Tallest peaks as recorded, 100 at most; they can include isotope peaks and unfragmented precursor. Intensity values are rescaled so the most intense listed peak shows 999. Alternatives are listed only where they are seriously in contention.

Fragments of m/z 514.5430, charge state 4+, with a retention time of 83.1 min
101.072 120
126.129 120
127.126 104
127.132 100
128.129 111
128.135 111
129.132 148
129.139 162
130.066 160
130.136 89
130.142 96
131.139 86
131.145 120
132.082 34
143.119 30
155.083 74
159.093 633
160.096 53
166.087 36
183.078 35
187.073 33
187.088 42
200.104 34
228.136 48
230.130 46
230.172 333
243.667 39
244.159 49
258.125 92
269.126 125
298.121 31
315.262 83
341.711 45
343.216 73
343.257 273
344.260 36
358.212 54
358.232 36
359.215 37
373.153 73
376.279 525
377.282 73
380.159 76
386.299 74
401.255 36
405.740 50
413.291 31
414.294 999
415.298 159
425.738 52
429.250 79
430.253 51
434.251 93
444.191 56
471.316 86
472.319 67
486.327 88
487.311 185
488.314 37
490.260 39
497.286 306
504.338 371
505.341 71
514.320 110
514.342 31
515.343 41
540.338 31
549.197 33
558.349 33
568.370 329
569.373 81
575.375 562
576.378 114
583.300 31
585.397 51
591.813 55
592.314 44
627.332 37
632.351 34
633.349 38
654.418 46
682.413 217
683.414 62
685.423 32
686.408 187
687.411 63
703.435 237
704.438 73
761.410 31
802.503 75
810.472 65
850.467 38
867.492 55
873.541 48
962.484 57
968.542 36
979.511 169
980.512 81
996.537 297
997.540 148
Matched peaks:
* 101.072 = imm. Q
* 126.129 = reporter
* 127.126 = reporter
* 127.132 = reporter
* 128.129 = reporter
* 128.135 = reporter
* 129.132 = reporter
* 129.139 = reporter
* 130.136 = reporter
* 130.142 = reporter
* 131.139 = reporter
* 131.145 = reporter
* 155.083 = int(PG)
* 159.093 = imm. W
* 160.096 = imm. W iso1
* 187.073 = int(GE)
* 200.104 = int(QA)
* 228.136 = int(VQ)
* 230.130 = int(WA-CO)
* 230.172 = tag ion
* 244.159 = y2-NH3^2
* 258.125 = int(WA)
* 269.126 = int(PGN)
* 315.262 = a1
* 343.257 = b1
* 344.260 = b1 iso1
* 373.153 = int(GEW)
* 376.279 = y1
* 377.282 = y1 iso1
* 386.299 = a2
* 414.294 = b2
* 415.298 = b2 iso1
* 444.191 = int(GEWA)
* 486.327 = y2-H2O
* 487.311 = y2-NH3
* 488.314 = y2-NH3 iso1
* 504.338 = y2
* 505.341 = y2 iso1
* 558.349 = y3-NH3
* 568.370 = b4
* 569.373 = b4 iso1
* 575.375 = y3
* 576.378 = y3 iso1
* 654.418 = a5
* 682.413 = b5
* 683.414 = b5 iso1
* 685.423 = y4-H2O
* 686.408 = y4-NH3
* 687.411 = y4-NH3 iso1
* 703.435 = y4
* 704.438 = y4 iso1
* 802.503 = y5
* 810.472 = b6
* 850.467 = b7-NH3
* 867.492 = b7
* 873.541 = y6
* 968.542 = a8
* 979.511 = b8-NH3
* 980.512 = b8-NH3 iso1
* 996.537 = b8
* 997.540 = b8 iso1
Likeliest peptide: (+229.16)-LAPGNQGEWAVQAQK(+229.16), probability 0.99
Modifications: a TMT 6/10/11-plex tag on the N-terminus and a TMT 6/10/11-plex tag on K15
Chemical formula: C86[13C]8H149N23[15N]2O26
Monoisotopic mass: 2054.1315 Da
Mass error: +5.6 ppm
Intensity explained: 80%
Backbone bonds with an ion: 13 of 14
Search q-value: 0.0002
Protein match: Major membrane immunogen, membrane-anchored lipoprotein (Dhaf_1503, B8FP30)
Protein positions: 353-367
Species: Desulfitobacterium hafniense
Order not shown by the fragments: P3-G4

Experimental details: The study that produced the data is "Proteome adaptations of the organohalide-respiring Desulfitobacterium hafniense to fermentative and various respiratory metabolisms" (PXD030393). The sample was prepared from Desulfitobacterium hafniense DCB-2. Conditions of this sample: strain: DCB-2; material: cells; extract: OFF-Gel peptide fraction; fraction: 07. The digestion used trypsin. Spectra were recorded on Orbitrap Fusion Lumos using HCD fragmentation.